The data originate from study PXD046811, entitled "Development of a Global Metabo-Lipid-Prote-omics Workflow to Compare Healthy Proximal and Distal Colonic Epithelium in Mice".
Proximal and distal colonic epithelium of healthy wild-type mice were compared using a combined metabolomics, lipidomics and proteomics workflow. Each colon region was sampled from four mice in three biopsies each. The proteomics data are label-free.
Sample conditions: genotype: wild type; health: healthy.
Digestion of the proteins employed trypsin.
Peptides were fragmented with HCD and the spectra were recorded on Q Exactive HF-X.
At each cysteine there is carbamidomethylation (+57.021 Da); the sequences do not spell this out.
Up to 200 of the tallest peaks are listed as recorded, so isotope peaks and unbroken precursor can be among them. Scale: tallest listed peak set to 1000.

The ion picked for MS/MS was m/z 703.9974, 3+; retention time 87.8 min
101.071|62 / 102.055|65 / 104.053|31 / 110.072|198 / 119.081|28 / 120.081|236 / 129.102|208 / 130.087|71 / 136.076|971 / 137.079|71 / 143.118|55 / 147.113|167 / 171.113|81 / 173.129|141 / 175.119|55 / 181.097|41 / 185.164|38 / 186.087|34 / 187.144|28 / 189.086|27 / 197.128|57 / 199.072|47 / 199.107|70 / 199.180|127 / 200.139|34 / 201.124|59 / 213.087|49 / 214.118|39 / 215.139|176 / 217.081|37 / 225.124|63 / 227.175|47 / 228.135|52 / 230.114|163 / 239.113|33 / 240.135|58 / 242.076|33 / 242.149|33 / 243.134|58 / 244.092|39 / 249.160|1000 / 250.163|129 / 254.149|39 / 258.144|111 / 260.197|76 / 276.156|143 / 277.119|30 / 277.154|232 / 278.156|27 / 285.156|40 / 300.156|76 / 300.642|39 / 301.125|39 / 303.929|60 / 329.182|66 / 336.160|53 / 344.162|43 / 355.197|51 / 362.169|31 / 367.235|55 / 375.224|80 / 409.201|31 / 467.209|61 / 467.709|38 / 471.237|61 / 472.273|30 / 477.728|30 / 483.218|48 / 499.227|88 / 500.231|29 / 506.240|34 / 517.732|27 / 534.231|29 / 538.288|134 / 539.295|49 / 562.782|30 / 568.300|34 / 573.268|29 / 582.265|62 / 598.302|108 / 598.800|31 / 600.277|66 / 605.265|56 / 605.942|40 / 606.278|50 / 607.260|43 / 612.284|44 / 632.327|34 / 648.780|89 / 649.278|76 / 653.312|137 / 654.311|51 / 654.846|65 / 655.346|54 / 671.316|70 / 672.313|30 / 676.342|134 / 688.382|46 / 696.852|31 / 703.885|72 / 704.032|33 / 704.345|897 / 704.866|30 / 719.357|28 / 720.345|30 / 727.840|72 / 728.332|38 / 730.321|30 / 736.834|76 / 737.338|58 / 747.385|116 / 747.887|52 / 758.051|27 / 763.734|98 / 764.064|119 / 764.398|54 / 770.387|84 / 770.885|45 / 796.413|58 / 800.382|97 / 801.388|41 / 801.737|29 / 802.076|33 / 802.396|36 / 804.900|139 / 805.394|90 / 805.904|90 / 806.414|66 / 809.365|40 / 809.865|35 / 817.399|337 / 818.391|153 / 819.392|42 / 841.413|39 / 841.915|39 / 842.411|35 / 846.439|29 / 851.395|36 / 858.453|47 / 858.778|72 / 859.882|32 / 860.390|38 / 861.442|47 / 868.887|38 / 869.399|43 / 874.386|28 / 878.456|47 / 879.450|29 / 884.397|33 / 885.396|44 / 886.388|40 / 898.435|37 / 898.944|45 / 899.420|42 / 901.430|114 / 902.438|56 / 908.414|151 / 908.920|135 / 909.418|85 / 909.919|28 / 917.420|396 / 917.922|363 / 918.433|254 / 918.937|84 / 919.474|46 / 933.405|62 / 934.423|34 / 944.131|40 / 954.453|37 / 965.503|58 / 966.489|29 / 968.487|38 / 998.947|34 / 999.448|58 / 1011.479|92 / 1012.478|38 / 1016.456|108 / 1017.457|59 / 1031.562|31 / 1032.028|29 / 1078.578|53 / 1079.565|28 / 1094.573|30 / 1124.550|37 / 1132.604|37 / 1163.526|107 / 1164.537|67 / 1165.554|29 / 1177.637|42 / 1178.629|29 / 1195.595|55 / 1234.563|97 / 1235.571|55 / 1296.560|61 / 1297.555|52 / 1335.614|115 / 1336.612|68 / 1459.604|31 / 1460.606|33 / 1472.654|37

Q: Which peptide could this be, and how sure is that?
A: IYPTYHTAFDTFDYVEK
Confidence in the match: 0.99
Not ruled out: -

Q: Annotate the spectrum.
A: 147.113 -> y1, 276.156 -> y2, 375.224 -> y3, 538.288 -> y4, 653.312 -> y5, 800.382 -> y6, 901.430 -> y7, 1016.456 -> y8, 1163.526 -> y9, 582.265 -> y9^2, 1234.563 -> y10, 1335.614 -> y11, 736.834 -> y12^2, 868.887 -> y14^2, 917.420 -> y15^2, 998.947 -> y16^2, 277.154 -> b2, 129.102 -> y1-18, 130.087 -> y1-17, 258.144 -> y2-18, 884.397 -> y7-17, 727.840 -> y12-18^2, 728.332 -> y12-17^2, 809.365 -> y13-18^2, 859.882 -> y14-18^2, 908.414 -> y15-18^2, 249.160 -> a2, 171.113 -> int. PT-28, 181.097 -> int. PT-18, 189.086 -> int. DT-28, 199.072 -> int. DT-18, 199.107 -> int. PT, 217.081 -> int. DT, 239.113 -> int. HT, 344.162 -> int. YPT-18, 362.169 -> int. YPT, 499.227 -> int. PTYH, 600.277 -> int. PTYHT, 671.316 -> int. PTYHTA, 102.055 -> Imm-E, 110.072 -> Imm-H, 120.081 -> Imm-F, 136.076 -> Imm-Y, 137.079 -> Imm-Y isotope, 250.163 -> a2 isotope, 278.156 -> b2 isotope, 500.231 -> int. PTYH isotope, 539.295 -> y4 isotope, 654.311 -> y5 isotope, 672.313 -> int. PTYHTA isotope, 737.338 -> y12^2 isotope, 801.388 -> y6 isotope, 802.396 -> y6 2nd isotope, 809.865 -> y13-18^2 isotope, 860.390 -> y14-18^2 isotope, 902.438 -> y7 isotope, 908.920 -> y15-18^2 isotope, 909.418 -> y15-18^2 2nd isotope, 909.919 -> y15-18^2 3rd isotope, 917.922 -> y15^2 isotope, 999.448 -> y16^2 isotope, 1017.457 -> y8 isotope, 1164.537 -> y9 isotope, 1235.571 -> y10 isotope, 1336.612 -> y11 isotope
Probable second peptide in the scan: ELGLNPEKVNIDGGAIALGHPLGASGCR (4+), giving 175.119 -> y1, 243.134 -> b2, 300.156 -> b3, 607.260 -> y6, 720.345 -> y7, 817.399 -> y8, 954.453 -> y9, 1011.479 -> y10, 1195.595 -> y12